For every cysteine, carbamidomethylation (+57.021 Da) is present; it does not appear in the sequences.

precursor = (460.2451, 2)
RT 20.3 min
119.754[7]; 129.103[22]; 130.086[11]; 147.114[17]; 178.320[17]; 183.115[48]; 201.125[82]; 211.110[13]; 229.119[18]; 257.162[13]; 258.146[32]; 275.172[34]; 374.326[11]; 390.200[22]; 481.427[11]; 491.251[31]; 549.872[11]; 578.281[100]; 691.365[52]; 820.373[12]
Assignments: y1-18 at 129.10 | y1-17 at 130.09 | y1 at 147.11 | a2 at 201.13 | b2-18 at 211.11 | b2 at 229.12 | y2-18 at 257.16 | y2-17 at 258.15 | y2 at 275.17 | y3 at 390.20 | y4 at 491.25 | y5 at 578.28 | y6 at 691.37
Sequence: EVISTDQK
Reliability: 0.99
Next best: none
Modifications: none; Formula: C38H66N10O16; Monoisotopic mass: 918.4658 Da; Observed mass: 918.476 Da; Residues whose order the peaks leave open: E1-V2

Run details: Peptides were generated by digestion with trypsin. Acquisition: HCD on Orbitrap Fusion Lumos.